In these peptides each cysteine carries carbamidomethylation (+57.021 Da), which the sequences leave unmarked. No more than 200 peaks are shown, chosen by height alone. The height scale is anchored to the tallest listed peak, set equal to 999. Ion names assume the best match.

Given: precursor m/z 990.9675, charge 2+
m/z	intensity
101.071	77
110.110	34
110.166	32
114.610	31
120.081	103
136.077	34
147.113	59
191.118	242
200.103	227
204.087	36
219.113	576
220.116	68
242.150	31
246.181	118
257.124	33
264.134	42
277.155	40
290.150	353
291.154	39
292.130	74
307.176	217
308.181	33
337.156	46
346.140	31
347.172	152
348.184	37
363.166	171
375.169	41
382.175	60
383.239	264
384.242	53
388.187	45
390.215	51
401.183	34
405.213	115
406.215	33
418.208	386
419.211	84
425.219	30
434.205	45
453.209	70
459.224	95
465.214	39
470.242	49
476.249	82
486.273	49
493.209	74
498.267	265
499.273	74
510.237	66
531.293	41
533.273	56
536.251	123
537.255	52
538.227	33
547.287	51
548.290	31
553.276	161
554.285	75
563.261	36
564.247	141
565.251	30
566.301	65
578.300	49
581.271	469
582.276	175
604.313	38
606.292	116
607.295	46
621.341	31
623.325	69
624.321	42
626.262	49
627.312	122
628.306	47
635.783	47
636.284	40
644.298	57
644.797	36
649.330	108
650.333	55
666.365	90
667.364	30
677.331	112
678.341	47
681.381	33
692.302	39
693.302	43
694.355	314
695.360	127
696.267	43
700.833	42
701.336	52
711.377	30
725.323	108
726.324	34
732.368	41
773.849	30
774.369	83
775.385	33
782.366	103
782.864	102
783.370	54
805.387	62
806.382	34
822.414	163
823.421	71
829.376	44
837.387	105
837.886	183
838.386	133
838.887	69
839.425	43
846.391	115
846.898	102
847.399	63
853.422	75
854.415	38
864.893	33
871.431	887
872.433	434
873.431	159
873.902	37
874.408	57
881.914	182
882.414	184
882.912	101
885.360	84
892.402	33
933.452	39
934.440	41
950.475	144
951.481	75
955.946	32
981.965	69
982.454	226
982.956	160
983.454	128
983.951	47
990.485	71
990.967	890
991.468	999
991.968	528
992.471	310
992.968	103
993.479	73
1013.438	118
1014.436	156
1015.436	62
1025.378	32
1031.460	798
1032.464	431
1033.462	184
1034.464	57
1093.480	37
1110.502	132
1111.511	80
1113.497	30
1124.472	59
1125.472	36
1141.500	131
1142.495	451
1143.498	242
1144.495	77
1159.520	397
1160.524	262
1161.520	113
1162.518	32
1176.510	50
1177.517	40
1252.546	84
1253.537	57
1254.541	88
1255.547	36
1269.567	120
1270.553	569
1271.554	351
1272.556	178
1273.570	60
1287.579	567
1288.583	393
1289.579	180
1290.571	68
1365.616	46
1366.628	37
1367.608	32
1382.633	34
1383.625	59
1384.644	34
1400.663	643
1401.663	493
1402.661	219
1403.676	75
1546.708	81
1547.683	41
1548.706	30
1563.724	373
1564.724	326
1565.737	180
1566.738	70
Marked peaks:
ion	m/z
imm Q	101.071
imm F	120.081
imm Y	136.077
y1	147.113
a2	191.118
int. AQ	200.103
b2	219.113
b2 isotope	220.116
int. LQ	242.150
y2	246.181
int. QQ	257.124
int. QY-CO	264.134
int. YL	277.155
b3	290.150
b3 isotope	291.154
int. QY	292.130
int. FAQ	347.172
int. AQY	363.166
y3	383.239
y3 isotope	384.242
a4	390.215
b4-NH3	401.183
int. QYL	405.213
int. QYL isotope	406.215
b4	418.208
b4 isotope	419.211
int. AQYL	476.249
y4	498.267
y4 isotope	499.273
int. FAQY	510.237
int. QYLQ	533.273
a5	553.276
a5 isotope	554.285
b5-H2O	563.261
b5-NH3	564.247
b5-NH3 isotope	565.251
b5	581.271
b5 isotope	582.276
y5	627.312
y10-NH3^2	635.783
y10-NH3^2 isotope	636.284
y10^2	644.298
y10^2 isotope	644.797
a6	666.365
a6 isotope	667.364
b6-NH3	677.331
b6-NH3 isotope	678.341
b6	694.355
b6 isotope	695.360
y11^2	700.833
y11^2 isotope	701.336
int. PFEDHV	725.323
int. PFEDHV isotope	726.324
y12-NH3^2	773.849
y12^2	782.366
y12^2 isotope	782.864
y12^2 2nd isotope	783.370
b7-NH3	805.387
b7	822.414
b7 isotope	823.421
y13-H2O^2	837.387
y13-NH3^2	837.886
y13-NH3^2 isotope	838.386
y13-NH3^2 2nd isotope	838.887
y13^2	846.391
y13^2 isotope	846.898
y13^2 2nd isotope	847.399
y7-H2O	853.422
y7	871.431
y7 isotope	872.433
y7 2nd isotope	873.431
y14^2	881.914
y14^2 isotope	882.414
y14^2 2nd isotope	882.912
b8-NH3	933.452
b8	950.475
b8 isotope	951.481
p-H2O^2	981.965
p-NH3^2	982.454
p-NH3^2 isotope	982.956
p-NH3^2 2nd isotope	983.454
p-NH3^2 3rd isotope	983.951
p^2	990.967
p^2 isotope	991.468
p^2 2nd isotope	991.968
p^2 3rd isotope	992.471
y8-NH3	1014.436
y8-NH3 isotope	1015.436
y8	1031.460
y8 isotope	1032.464
y8 2nd isotope	1033.462
y8 3rd isotope	1034.464
b9-NH3	1093.480
b9	1110.502
b9 isotope	1111.511
y9-H2O	1141.500
y9-NH3	1142.495
y9-NH3 isotope	1143.498
y9-NH3 2nd isotope	1144.495
y9	1159.520
y9 isotope	1160.524
y9 2nd isotope	1161.520
y9 3rd isotope	1162.518
y10-H2O	1269.567
y10-NH3	1270.553
y10-NH3 isotope	1271.554
y10-NH3 2nd isotope	1272.556
y10-NH3 3rd isotope	1273.570
y10	1287.579
y10 isotope	1288.583
y10 2nd isotope	1289.579
y11-NH3	1383.625
y11	1400.663
y11 isotope	1401.663
y11 2nd isotope	1402.661
y11 3rd isotope	1403.676
y12-NH3	1546.708
y12	1563.724
y12 isotope	1564.724
y12 2nd isotope	1565.737
y12 3rd isotope	1566.738
Sequence: AFAQYLQQCPFEDHVK
Confidence: very high, 99%
Modified residues: only the fixed ones; Elemental formula: C90H129N23O26S; Calculated monoisotopic mass: 1979.9200 Da; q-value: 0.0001; Protein's organism: Homo sapiens; Neutral mass: 1979.920 Da

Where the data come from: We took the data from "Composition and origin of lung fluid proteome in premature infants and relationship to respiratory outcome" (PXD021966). Material from Homo sapiens was analysed. Peptides were generated by digestion with trypsin. MS2 spectra: HCD, acquired on Q Exactive.